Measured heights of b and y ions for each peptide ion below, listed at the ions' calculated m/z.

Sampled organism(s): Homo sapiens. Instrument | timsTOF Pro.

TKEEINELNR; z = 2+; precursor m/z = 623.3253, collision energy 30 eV
230.150 [36] "b2" / 359.193 [100] "b3" / 488.235 [23] "b4" /
531.289 [45] "y4" / 601.319 [18] "b5" / 645.331 [23] "y5" /
715.362 [53] "b6" / 758.416 [56] "y6" / 887.458 [51] "y7" /
1016.501 [51] "y8" / 1071.532 [35] "b9"

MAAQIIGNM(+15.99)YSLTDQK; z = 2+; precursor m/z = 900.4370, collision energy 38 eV
274.122 [7] "b3" / 390.198 [85] "y3" / 402.181 [92] "b4" /
491.246 [55] "y4" / 515.265 [20] "b5" / 604.330 [100] "y5" /
628.349 [38] "b6" / 946.448 [45] "b9" / 1001.461 [19] "y8" /
1115.504 [15] "y9" / 1172.525 [55] "y10" / 1196.544 [48] "b11" /
1285.609 [36] "y11" / 1398.693 [35] "y12"

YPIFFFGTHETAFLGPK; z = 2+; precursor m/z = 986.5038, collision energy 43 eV
261.123 [100] "b2" / 374.207 [60] "b3" / 521.276 [43] "b4" /
561.340 [12] "y5" / 668.344 [29] "b5" / 733.424 [38] "y7" /
815.413 [6] "b6" / 862.467 [24] "y8" / 872.434 [37] "b7" /
1100.573 [53] "y10" / 1157.595 [41] "y11" / 1304.663 [13] "y12" /
1411.668 [12] "b12"